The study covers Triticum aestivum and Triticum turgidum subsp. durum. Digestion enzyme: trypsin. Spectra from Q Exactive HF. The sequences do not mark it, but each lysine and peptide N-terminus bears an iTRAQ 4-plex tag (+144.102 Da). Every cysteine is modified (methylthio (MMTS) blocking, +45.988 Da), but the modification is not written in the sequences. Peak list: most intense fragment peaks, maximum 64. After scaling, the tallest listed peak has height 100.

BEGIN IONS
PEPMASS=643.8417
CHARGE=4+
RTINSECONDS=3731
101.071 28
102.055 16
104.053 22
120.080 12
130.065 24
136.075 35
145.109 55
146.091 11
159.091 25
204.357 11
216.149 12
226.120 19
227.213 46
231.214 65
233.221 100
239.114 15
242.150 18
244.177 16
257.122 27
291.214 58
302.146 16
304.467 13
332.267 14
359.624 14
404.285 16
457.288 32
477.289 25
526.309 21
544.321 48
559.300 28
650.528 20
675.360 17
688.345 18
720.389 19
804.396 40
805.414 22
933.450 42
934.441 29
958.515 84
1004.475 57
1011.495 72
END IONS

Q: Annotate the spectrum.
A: 291.214 -> y1 +K | 477.289 -> y2 +W | 958.515 -> y6 | 216.149 -> b1 +A | 457.288 -> b3 +IQ | 544.321 -> b4 +S | 675.360 -> b5 +M | 804.396 -> b6 +E | 933.450 -> b7 +E | 1004.475 -> b8 +A | 526.309 -> b4-18 | 101.071 -> imm. Q | 102.055 -> imm. E | 104.053 -> imm. M | 159.091 -> imm. W | 145.109 -> intact tag

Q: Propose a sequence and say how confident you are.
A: AIQSMEEAIIQQQPQQQWK - almost certain

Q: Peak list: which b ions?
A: b1, b3, b4, b5, b6, b7 and b8.